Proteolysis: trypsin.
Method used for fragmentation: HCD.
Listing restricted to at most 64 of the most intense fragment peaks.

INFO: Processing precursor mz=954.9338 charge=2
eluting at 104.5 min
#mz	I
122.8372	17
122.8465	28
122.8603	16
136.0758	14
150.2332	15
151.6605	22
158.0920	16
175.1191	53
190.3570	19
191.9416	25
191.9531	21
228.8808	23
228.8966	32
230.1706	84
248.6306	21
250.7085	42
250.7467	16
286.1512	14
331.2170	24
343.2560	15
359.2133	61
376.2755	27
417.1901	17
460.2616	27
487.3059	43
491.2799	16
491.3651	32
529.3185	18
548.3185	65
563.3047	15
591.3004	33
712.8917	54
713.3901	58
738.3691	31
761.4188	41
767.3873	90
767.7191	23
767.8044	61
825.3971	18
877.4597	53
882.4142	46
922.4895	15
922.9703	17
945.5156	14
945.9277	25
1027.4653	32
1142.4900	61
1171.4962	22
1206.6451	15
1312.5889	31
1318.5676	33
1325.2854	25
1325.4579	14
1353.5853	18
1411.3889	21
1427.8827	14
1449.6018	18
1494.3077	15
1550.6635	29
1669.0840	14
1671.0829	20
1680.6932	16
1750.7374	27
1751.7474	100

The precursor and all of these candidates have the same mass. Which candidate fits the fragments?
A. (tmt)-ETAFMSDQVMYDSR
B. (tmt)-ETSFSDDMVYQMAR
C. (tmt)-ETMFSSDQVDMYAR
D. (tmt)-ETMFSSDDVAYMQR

(D)
Matching b and y ions: 5 for A, 7 for B, 12 for C and 15 for D.

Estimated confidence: 99%
Fragment assignments:
ion	m/z
y6	767.3873
tag ion	230.1706
b1	359.2133
b8	1142.4900
y1	175.1191
y7	882.4142
y11	1318.5676
b3	591.3004
b7	1027.4653
b10	1312.5889
b4	738.3691
y13	1550.6635
b2	460.2616
precursor-H2O^2	945.9277
a1	331.2170
y10	1171.4962
y12	1449.6018
b5	825.3971
y3-NH3	417.1901
y1-NH3	158.0920
a3	563.3047
Imm-Y	136.0758
y2-NH3	286.1512